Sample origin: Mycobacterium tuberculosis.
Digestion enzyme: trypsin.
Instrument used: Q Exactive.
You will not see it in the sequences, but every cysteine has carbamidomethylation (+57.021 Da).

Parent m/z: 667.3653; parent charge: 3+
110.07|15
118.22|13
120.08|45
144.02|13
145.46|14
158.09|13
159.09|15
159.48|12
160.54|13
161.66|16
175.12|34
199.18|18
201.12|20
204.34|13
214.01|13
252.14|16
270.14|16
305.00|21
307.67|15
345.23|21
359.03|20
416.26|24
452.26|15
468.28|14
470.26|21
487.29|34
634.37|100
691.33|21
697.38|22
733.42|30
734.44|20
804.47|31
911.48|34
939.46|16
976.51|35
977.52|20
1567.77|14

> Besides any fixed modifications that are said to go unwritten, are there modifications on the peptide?
No modification to report.

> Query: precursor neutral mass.
1999.074 Da; that is (m/z − 1.00728) times 3.

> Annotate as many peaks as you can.
Imm-F 120.08, y1-17 158.09, y1 175.12, int. TV 201.12, b3-18 252.14, b3 270.14, y3 345.23, y4 416.26, b5-18 452.26, int. PATVV 468.28, b5 470.26, y5 487.29, y6 634.37, b8 697.38, y8 804.47, b10 911.48, y10 976.51

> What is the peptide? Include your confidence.
TPATVVAGVDLGDAVFAAAVR
Probability: 99%

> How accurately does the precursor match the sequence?
Computed m/z 667.3652, giving +0.1 ppm error.

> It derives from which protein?
Nonaprenyl diphosphate synthase (grcC1, O06428), residues 3 to 23.

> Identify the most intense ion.
m/z 634.37, ion y6, the last 6 residues (FAAAVR), charge 1+.